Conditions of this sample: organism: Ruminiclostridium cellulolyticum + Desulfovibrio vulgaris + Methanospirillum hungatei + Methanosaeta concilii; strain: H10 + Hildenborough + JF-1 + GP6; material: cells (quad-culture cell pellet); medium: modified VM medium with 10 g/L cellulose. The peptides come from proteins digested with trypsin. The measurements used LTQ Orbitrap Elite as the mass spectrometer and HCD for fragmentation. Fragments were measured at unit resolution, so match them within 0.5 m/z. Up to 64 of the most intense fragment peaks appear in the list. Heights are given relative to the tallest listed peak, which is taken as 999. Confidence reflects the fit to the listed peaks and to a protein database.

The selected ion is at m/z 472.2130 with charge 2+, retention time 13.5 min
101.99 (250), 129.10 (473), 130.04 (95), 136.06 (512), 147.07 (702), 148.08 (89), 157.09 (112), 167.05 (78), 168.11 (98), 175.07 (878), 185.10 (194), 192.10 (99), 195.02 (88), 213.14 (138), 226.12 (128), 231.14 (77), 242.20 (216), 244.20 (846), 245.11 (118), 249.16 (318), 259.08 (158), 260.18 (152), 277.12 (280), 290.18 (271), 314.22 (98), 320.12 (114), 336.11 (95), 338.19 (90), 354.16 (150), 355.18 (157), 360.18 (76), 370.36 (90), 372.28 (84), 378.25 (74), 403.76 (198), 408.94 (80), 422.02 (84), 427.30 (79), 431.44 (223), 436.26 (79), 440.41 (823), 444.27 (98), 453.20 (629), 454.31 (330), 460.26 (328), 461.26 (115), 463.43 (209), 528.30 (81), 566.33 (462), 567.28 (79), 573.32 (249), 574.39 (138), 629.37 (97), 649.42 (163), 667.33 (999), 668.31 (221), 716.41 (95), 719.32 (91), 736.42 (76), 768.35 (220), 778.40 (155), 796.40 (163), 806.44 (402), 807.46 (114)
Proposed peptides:
- M(ox)ETLYDR - 99%
PTMs: oxidation on M1; Elemental formula: C39H62N10O15S; Share of listed intensity explained: 39%; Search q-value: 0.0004; Protein match: Helix-turn-helix domain protein (Ccel_3076, B8I936); Position in protein: 1-7; Precursor neutral mass: 942.411 Da; Residues whose order the peaks leave open: none
Explained peaks: {"imm Y": 136.06, "y1-H2O": 157.09, "y1": 175.07, "a2": 249.16, "b2-H2O": 259.08, "b2": 277.12, "y2": 290.18, "b3-H2O": 360.18, "b3": 378.25, "y3-NH3": 436.26, "y3": 453.20, "precursor-H2O++": 463.43, "y4": 566.33, "y4 iso1": 567.28, "y5": 667.33, "y5 iso1": 668.31, "y6-H2O": 778.40, "y6": 796.40}